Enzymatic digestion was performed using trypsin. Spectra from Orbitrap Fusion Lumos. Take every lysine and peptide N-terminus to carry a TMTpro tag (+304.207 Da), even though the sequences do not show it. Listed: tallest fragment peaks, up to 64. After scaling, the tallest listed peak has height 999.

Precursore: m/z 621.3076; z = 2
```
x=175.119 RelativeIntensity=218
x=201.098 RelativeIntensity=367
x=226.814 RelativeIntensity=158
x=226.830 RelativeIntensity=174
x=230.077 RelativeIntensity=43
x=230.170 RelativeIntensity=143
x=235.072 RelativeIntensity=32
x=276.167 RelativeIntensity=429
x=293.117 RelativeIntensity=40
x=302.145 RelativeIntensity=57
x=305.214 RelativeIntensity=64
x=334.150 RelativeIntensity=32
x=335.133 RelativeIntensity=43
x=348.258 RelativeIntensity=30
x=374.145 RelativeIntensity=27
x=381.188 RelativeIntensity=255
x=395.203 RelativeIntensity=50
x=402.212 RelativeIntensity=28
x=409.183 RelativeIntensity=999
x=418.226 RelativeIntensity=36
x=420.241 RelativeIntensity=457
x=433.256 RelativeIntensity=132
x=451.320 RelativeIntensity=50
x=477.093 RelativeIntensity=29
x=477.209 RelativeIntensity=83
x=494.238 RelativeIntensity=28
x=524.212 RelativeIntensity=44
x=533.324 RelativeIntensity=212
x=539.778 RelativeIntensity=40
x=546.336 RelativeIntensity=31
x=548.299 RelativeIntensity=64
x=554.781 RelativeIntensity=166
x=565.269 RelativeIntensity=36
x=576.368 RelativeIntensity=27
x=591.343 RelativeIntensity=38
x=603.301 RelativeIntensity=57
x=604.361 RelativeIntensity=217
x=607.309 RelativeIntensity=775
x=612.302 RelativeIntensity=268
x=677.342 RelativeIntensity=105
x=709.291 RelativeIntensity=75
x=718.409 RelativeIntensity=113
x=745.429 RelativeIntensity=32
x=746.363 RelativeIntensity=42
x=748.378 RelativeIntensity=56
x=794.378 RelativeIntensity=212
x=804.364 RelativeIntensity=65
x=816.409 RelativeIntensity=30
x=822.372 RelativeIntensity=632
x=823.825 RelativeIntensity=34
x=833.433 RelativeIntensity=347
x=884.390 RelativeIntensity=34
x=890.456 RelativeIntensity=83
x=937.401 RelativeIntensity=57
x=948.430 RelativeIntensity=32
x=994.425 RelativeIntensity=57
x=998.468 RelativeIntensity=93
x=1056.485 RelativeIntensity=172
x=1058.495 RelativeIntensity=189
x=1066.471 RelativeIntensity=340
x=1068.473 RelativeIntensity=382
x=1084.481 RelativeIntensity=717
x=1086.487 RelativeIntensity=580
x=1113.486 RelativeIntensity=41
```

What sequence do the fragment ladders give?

Precursor m/z = 621.3076, charge = 2+, neutral mass = 1240.601 Da.

From a start of water plus a proton (19.018), the y ions read from the C-terminal end:
y1 175.119: +156.101 = R
y2 276.167: +101.048 = T
y(n) 494.238: +218.071 = a gap that could be A + M(+15.99), or M + S
y(n) 565.269: +71.031 = A
y(n) 822.372: +257.103 = a gap that could be A + W, or E + Q
What is left from the last y ion to MH+: 419.24 = D with the terminal +304.21

b series, N-terminal residue first, counted from a proton (1.007):
b1 420.241: +419.234 = D with the terminal +304.21
b2 548.299: +128.058 = Q
b3 677.342: +129.043 = E
b4 748.378: +71.036 = A
Delta mass, final b ion to full peptide (MH+ minus water): 475.22 = a gap, not read here

From these steps alone: DQEA<218.071>TR.

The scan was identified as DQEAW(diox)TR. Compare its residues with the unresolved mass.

The gap of 218.071 is W(diox), calculated 218.069.
The peptide's calculated mass is 1240.601 Da.

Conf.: 0.90
Matched peaks:
| m/z | ion |
|---|---|
| 175.119 | y_1 |
| 276.167 | y_2 |
| 305.214 | tag ion |
| 420.241 | b_1 |
| 477.209 | y_3-17 |
| 494.238 | y_3 |
| 548.299 | b_2 |
| 565.269 | y_4 |
| 612.302 | precursor-18^2+ |
| 677.342 | b_3 |
| 748.378 | b_4 |
| 804.364 | y_6-18 |
| 822.372 | y_6 |
| 948.430 | b_5-18 |